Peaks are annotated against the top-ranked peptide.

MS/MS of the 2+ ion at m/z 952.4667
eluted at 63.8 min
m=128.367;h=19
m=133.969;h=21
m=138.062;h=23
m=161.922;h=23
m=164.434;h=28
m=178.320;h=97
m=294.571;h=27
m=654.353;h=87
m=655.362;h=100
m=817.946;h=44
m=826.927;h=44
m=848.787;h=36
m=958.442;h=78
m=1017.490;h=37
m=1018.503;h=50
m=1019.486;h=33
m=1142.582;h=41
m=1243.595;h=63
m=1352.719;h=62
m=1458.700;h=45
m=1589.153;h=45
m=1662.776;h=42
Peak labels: 958.442 is y8, 1243.595 is y11, 1458.700 is y14, 1662.776 is y16
Rank 1: LQGFSGATAISSNQYFGR
Assignment confidence: 60%
Precursor neutral mass: 1902.919 Da

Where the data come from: Species listed for the study: Yarrowia lipolytica and Rhodotorula toruloides. Conditions of this sample: strain: IFO0880; material: cells; method: label-free data-dependent acquisition, Orbitrap Fusion Lumos. For digestion, trypsin was used. Note that fragmentation was by HCD.